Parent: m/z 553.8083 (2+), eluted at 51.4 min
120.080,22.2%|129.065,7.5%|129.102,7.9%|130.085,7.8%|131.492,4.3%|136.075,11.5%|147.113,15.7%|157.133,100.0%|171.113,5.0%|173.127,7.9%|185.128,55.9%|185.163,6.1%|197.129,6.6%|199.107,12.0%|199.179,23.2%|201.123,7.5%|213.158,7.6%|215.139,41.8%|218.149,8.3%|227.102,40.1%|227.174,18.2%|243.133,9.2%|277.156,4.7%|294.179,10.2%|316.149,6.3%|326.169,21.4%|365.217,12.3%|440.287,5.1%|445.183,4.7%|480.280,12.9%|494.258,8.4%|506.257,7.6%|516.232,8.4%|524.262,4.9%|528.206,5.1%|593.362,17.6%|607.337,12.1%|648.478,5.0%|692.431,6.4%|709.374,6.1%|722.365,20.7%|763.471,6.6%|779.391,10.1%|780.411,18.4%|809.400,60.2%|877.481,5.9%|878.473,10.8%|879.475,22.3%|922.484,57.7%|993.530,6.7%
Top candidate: ALLSDLEAFK [99%]
Mods: none
Monoisotopic mass: 1105.6019 Da
Error: +0.1 ppm
Cleavages seen: 8 of 9
Protein match: Spectrin alpha chain (spc-1, Q21408)
Position in protein: 951-960
Species: Caenorhabditis elegans
Order taken from the database: A1-L2
Fragment matches: 120.080 = imm(F) | 129.102 = y1-H2O | 130.085 = y1-NH3 | 147.113 = y1 | 157.133 = a2 | 173.127 = int LS-CO | 185.128 = b2 | 199.179 = int LL-CO | 201.123 = int LS | 215.139 = int LE-CO | 227.174 = int LL | 243.133 = int LE | 277.156 = y2-NH3 | 294.179 = y2 | 316.149 = int LSD | 365.217 = y3 | 494.258 = y4 | 607.337 = y5 | 722.365 = y6 | 809.400 = y7 | 922.484 = y8

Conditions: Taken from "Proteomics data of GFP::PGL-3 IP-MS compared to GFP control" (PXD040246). The sample derives from Caenorhabditis elegans. Experimental condition: material: embryos; treatment: heat stress (26 °C); extract: GFP-Trap immunoprecipitation. Proteolytic enzyme: trypsin. Instrument = Orbitrap Exploris 480; fragmentation = HCD.